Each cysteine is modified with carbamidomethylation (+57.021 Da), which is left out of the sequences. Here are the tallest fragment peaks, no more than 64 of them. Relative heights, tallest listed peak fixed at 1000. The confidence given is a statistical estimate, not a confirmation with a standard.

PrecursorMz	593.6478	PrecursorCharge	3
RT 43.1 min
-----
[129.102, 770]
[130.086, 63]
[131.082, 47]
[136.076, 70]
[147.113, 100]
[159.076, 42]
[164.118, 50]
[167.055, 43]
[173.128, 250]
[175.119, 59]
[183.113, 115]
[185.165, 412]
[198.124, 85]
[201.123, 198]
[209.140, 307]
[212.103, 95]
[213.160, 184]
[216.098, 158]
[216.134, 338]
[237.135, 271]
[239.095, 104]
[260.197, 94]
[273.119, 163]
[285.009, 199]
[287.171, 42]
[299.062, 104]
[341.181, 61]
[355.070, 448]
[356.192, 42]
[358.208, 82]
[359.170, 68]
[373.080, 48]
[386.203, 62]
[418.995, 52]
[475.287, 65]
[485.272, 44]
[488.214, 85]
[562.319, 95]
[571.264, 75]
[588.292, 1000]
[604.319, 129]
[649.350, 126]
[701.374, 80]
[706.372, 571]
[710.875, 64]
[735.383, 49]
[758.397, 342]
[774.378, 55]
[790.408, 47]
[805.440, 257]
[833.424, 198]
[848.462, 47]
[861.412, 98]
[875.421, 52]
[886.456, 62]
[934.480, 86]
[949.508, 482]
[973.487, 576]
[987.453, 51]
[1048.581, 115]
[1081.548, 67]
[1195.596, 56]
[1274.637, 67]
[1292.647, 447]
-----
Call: ISASKPNFEVGSSSQIK 0.99
Elemental formula: C77H127N21O27 | Error: +0.3 ppm | Explained intensity: 37% | Bonds covered: 14 of 16 | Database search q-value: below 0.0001 | From protein: Anamorsin (CIAPIN1, A0A8C4EU86) | Location: 157-173 | Taxon: Dicentrarchus labrax
Assigned peaks: y1-H2O = 129.102, y1-NH3 = 130.086, y1 = 147.113, a2 = 173.128, b2-H2O = 183.113, b2 = 201.123, y2 = 260.197, internal ASK = 287.171, b4-H2O = 341.181, internal PNF = 359.170, y4 = 475.287, internal PNFE = 488.214, y5 = 562.319, y6 = 649.350, y7 = 706.372, y13++ = 710.875, y8 = 805.440, y16++ = 833.424, y9 = 934.480, y10 = 1081.548, y11 = 1195.596, y12-H2O = 1274.637, y12 = 1292.647
Probably co-isolated: IVSQGIPMNAR [z=2] - y1 = 175.119, b2 = 213.160, b5 = 485.272, y5 = 588.292, y6 = 701.374, y7 = 758.397, y8 = 886.456, y9 = 973.487

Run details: Derived from Dicentrarchus labrax. Conditions of this sample: material: liver; time: 85 days of feeding. The protein sample was treated with trypsin for digestion. The mass spectrometer used for acquisition was Q Exactive.